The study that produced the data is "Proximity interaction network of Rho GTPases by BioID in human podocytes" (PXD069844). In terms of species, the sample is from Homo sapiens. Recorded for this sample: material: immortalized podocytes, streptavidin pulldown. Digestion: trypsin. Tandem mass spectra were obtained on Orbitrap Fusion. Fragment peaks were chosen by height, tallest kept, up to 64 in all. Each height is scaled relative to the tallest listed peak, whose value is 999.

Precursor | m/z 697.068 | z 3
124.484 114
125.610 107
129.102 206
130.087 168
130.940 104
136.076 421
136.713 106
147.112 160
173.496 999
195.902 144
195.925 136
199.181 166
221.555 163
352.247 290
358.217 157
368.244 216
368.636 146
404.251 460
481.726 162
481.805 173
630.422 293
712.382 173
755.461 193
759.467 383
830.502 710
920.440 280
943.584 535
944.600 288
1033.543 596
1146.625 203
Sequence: YKGESVQGALILAELLSAVK
Probability correct: 90%
Monoisotopic mass: 2088.1831 Da
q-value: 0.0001
Protein: Transmembrane protein 87A (TMEM87A, Q8NBN3)
Location: 285-304
Species: Homo sapiens
Stretches of unproven order: Y1-A9, S17-V19
Peak identities:
124.484 114 ?
125.610 107 ?
129.102 206 y1-H2O
130.087 168 y1-NH3
130.940 104 ?
136.076 421 imm(Y)
136.713 106 ?
147.112 160 y1
173.496 999 ?
195.902 144 ?
195.925 136 ?
199.181 166 ?
221.555 163 ?
352.247 290 ?
358.217 157 ?
368.244 216 ?
368.636 146 ?
404.251 460 y4
481.726 162 ?
481.805 173 ?
630.422 293 y6
712.382 173 ?
755.461 193 ?
759.467 383 y7
830.502 710 y8
920.440 280 b9
943.584 535 y9
944.600 288 ?
1033.543 596 b10
1146.625 203 b11